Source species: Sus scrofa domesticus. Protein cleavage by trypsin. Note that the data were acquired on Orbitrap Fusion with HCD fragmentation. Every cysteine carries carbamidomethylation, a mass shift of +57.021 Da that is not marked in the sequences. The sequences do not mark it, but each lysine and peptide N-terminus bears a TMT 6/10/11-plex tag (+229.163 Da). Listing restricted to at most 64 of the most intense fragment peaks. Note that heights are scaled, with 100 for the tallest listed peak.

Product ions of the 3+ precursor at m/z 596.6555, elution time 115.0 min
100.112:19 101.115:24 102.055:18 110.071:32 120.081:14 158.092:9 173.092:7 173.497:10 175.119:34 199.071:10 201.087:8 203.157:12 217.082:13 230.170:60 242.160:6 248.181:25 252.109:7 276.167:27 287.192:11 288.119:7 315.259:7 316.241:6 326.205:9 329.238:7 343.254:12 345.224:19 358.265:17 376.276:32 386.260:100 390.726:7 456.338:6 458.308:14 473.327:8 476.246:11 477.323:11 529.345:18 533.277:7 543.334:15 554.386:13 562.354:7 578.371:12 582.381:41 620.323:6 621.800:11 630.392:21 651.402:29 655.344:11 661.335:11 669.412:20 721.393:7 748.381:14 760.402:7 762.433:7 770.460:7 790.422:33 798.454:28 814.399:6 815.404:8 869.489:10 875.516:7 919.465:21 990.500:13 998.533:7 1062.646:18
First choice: GVPVSEAECTALGLR (very strong)
Mods: only the fixed ones; Molecular formula: C73[13C]4H131N20[15N]O25S; Intensity explained: 57%
Assignments: 102.055 (imm E), 158.092 (y1-NH3), 173.092 (int TA), 175.119 (y1), 199.071 (int SE-H2O), 201.087 (int EA), 217.082 (int SE), 230.170 (cleaved tag), 287.192 (b1), 288.119 (int SEA), 345.224 (y3), 358.265 (a2), 386.260 (b2), 458.308 (y4), 529.345 (y5), 554.386 (a4), 582.381 (b4), 630.392 (y6), 651.402 (b5-H2O), 669.412 (b5), 770.460 (a6), 790.422 (y7), 798.454 (b6), 869.489 (b7), 919.465 (y8), 990.500 (y9), 998.533 (b8)